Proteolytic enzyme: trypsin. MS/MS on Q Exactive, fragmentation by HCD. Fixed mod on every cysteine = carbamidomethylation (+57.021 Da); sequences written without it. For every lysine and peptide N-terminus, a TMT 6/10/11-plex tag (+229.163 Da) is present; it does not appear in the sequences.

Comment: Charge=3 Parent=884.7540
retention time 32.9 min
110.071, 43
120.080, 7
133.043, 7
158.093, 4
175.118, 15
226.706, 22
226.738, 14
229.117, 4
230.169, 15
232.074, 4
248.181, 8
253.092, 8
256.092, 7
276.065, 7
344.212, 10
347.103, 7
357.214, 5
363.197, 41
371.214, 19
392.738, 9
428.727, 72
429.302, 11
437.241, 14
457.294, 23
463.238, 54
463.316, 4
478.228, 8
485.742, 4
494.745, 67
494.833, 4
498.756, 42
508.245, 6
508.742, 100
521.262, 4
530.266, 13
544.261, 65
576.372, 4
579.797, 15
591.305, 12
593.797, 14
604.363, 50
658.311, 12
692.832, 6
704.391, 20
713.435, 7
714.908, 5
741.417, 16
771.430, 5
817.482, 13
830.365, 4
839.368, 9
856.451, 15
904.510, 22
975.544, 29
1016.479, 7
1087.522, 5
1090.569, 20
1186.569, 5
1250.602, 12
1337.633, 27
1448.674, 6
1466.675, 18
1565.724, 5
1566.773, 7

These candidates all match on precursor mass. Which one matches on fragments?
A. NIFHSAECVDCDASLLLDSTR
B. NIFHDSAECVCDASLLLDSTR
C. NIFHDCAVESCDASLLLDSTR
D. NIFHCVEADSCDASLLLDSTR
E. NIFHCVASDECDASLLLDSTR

Option C, NIFHDCAVESCDASLLLDSTR. Matched b and y ions by option: 16 for A, 18 for B, 28 for C, 18 for D and 17 for E.

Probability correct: 99%
Peak labels:
m/z 508.742: b6++
m/z 428.727: b5++
m/z 544.261: b7++
m/z 604.363: b3
m/z 110.071: immonium H
m/z 363.197: y3
m/z 975.544: y9
m/z 1337.633: y12
m/z 457.294: b2
m/z 904.510: y8
m/z 704.391: y6
m/z 1090.569: y10
m/z 371.214: b4++
m/z 1466.675: y13
m/z 741.417: b4
m/z 175.118: y1
m/z 856.451: b5
m/z 230.169: cleaved tag
m/z 593.797: b8++
m/z 817.482: y7
m/z 591.305: y5
m/z 1250.602: y11
m/z 658.311: b9++
m/z 429.302: a2
m/z 344.212: b1
m/z 839.368: b12++
m/z 253.092: int HD
m/z 478.228: y4
m/z 120.080: immonium F
m/z 133.043: immonium C(cam)
m/z 276.065: int DC
m/z 1016.479: b6
m/z 347.103: int DCA
m/z 713.435: a4
m/z 1448.674: y13-H2O
m/z 692.832: b10-H2O++
m/z 1565.724: y14
m/z 1087.522: b7
m/z 1186.569: b8
m/z 232.074: int CA
m/z 158.093: y1-NH3
m/z 576.372: a3
m/z 830.365: b12-H2O++
m/z 229.117: int VE